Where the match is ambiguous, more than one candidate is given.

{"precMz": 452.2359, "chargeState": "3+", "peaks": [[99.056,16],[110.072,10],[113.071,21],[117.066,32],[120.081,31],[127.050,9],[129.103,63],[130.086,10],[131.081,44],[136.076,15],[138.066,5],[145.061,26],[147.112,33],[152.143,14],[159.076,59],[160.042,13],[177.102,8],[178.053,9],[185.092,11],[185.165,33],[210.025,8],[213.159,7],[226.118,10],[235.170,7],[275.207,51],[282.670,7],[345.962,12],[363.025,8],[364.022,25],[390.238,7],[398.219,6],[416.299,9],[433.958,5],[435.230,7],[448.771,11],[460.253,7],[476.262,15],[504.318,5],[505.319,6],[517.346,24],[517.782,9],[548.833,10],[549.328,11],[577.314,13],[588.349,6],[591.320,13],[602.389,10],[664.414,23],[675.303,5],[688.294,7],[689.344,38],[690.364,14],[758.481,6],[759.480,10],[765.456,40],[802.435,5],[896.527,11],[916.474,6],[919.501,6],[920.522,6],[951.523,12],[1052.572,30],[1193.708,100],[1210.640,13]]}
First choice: GSGTTE(cam)TFTIRK [fairly high]
PTMs: carbamidomethylation on E6
Elemental formula: C57H95N17O21
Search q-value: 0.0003
Source protein: Large ribosomal subunit protein bL19 (rplS, A5FHV5)
Position in protein: 53-64
Taxon: Flavobacterium johnsoniae
Peaks accounted for: 117.066 a2; 120.081 imm F; 127.050 b2-H2O; 129.103 y1-H2O; 130.086 y1-NH3; 145.061 b2; 147.112 y1; 416.299 y3; 476.262 y7++; 517.346 y4; 517.782 y8-H2O++; 577.314 y9++; 664.414 y5; 765.456 y6; 951.523 y7; 1052.572 y8; 1210.640 y10

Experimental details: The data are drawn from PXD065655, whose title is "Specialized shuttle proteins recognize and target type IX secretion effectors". Origin (species): Flavobacterium johnsoniae. Sample conditions: strain: CJ1827 (streptomycin-resistant derivative of ATCC 17061); material: cell lysate; medium: Casitone Yeast Extract (CYE); extract: anti-GFP co-immunoprecipitation after DSSO cross-linking. The digest was prepared with trypsin. Source instrument: Q Exactive Plus. The software merged each recognised isotope cluster into one peak at charge 1.